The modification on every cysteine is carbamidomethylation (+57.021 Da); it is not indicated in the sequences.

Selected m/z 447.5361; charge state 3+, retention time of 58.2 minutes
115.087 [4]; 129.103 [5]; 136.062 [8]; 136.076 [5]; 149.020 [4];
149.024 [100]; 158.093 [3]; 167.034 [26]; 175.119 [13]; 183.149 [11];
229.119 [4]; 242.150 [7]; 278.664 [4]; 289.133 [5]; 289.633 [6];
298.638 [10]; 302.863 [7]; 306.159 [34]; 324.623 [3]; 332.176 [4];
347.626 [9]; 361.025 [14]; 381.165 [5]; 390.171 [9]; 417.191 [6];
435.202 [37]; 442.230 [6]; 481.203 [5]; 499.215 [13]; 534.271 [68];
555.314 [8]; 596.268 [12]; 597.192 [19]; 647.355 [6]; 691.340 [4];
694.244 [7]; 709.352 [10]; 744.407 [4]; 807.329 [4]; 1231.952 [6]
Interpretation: DGS(ph)KEPIVEMR
Match confidence: almost certain
Precursor mass error: +1.6 ppm | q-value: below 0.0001 | Order taken from the database: D1-E5
Peaks accounted for:
- y(4), 534.271
- y(3), 435.202
- y(2), 306.159
- b(5), 597.192
- b(5)-H3PO4, 499.215
- y(1), 175.119
- b(6)-H3PO4, 596.268
- b(7)-H3PO4, 709.352
- b(6)-H3PO4^2, 298.638
- b(6)^2, 347.626
- b(6), 694.244
- y(3)-H2O, 417.191
- y(5), 647.355
- y(2)-NH3, 289.133
- VE internal, 229.119
- y(6), 744.407
- b(7), 807.329
- y(1)-NH3, 158.093

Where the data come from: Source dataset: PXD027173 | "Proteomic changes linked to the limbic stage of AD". Sample: Homo sapiens. Experimental condition: material: brain tissue, entorhinal cortex; clinical group: Alzheimer's disease (Braak stage III-IV); extract: Fe(III)-IMAC phosphopeptide enrichment. Protease used: trypsin. Tandem mass spectra were obtained on Q Exactive HF by means of HCD fragmentation.